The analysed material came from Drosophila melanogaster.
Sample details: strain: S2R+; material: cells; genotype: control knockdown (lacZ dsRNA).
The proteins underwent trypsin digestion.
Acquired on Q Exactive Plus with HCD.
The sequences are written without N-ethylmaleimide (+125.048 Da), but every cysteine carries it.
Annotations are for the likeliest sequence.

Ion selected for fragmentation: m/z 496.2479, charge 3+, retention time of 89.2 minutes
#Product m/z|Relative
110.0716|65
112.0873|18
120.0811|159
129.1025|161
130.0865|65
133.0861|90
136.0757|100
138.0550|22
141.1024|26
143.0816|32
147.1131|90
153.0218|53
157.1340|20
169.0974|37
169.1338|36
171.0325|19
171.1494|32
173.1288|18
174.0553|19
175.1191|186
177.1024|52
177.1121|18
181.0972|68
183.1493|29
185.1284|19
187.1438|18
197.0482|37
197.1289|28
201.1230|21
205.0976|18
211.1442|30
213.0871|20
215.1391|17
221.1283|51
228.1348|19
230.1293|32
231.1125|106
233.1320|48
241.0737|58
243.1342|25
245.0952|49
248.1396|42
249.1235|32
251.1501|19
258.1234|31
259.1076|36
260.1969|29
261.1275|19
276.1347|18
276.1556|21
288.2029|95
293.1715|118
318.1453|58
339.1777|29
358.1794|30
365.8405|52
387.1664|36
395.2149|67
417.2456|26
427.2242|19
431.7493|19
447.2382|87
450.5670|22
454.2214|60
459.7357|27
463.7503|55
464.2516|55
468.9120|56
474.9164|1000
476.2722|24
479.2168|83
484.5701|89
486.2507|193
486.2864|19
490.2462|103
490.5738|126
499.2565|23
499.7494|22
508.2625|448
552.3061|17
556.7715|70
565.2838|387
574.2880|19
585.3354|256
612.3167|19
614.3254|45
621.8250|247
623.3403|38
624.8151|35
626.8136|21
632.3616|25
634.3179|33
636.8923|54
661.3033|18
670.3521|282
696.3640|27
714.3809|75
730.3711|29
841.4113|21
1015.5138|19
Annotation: y_1 = 175.1191, y_6(2+) = 395.2149, y_7(2+) = 459.7357, y_8 = 1015.5138, y_8(2+) = 508.2625, y_9(2+) = 565.2838, y_10(2+) = 621.8250, y_11(2+) = 670.3521, y_11(3+) = 447.2382, b_2 = 245.0952, b_3 = 358.1794, y_8-H2O(2+) = 499.2565, y_8-NH3(2+) = 499.7494, y_9-NH3(2+) = 556.7715, b_2-CH4SO = 181.0972, b_6-CH4SO = 634.3179, parent-CH4SO(3+) = 474.9164, parent-H2O(3+) = 490.2462, parent-NH3(3+) = 490.5738, immonium R-NH3 = 112.0873
Candidate: M[Oxidation]PLNPETLERDR (near certain)
Modifications: oxidation on M1
Molecular formula: C61H103N19O22S
Monoisotopic mass: 1485.7246 Da
Explained intensity: 47%
Species: Drosophila melanogaster
Measured neutral mass: 1485.722 Da